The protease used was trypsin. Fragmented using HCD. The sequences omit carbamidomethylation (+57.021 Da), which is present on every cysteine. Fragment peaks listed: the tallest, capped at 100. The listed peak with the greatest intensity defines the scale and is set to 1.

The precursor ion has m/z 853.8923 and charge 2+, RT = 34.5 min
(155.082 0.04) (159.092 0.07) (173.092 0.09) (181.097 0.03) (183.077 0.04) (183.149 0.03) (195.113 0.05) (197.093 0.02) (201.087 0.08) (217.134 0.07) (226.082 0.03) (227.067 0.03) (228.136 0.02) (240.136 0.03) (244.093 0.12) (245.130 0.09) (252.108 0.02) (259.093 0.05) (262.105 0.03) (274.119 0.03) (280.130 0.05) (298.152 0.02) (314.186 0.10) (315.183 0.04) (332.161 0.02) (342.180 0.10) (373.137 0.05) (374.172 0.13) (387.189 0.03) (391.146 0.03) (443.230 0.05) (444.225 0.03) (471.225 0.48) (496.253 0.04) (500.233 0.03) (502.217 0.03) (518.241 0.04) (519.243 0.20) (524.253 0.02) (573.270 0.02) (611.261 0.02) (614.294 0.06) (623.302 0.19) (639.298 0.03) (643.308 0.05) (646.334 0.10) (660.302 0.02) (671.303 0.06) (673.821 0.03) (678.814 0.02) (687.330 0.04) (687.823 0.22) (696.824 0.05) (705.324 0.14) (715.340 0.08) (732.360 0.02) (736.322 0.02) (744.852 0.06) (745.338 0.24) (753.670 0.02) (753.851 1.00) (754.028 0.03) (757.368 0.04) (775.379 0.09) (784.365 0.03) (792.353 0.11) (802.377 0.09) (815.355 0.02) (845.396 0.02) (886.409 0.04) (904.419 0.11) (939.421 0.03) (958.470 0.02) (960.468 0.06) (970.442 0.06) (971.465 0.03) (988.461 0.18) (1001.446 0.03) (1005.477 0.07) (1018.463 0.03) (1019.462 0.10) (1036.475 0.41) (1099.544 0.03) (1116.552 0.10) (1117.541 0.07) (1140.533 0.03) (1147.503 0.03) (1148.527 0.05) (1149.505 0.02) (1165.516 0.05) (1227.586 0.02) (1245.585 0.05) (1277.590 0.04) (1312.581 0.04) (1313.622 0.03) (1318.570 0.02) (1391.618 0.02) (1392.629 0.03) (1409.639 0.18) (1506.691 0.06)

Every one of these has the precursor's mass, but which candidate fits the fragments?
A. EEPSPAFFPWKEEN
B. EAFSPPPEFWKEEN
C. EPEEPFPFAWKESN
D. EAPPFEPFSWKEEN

(D)

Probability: 0.99
Fragment ions:
* 262.105 = y2
* 391.146 = y3
* 519.243 = y4
* 705.324 = y5
* 792.353 = y6
* 939.421 = y7
* 1036.475 = y8
* 1165.516 = y9
* 1312.581 = y10
* 1409.639 = y11
* 1506.691 = y12
* 753.851 = y12++
* 201.087 = b2
* 671.303 = b6
* 244.093 = y2-H2O
* 373.137 = y3-H2O
* 502.217 = y4-NH3
* 1018.463 = y8-H2O
* 1147.503 = y9-H2O
* 1391.618 = y11-H2O
* 745.338 = y12-NH3++
* 183.077 = b2-H2O
* 280.130 = b3-H2O
* 524.253 = b5-H2O
* 173.092 = a2
* 643.308 = a6
* 195.113 = internal PP
* 217.134 = internal PF-CO
* 245.130 = internal PF
* 259.093 = internal EE
* 274.119 = internal SW
* 315.183 = internal WK
* 332.161 = internal PFS
* 342.180 = internal PPF
* 374.172 = internal PFE
* 387.189 = internal KEE
* 444.225 = internal WKE
* 471.225 = internal PPFE
* 518.241 = internal PFSW
* 573.270 = internal WKEE
* 646.334 = internal PFSWK
* 775.379 = internal PFSWKE
* 159.092 = immonium W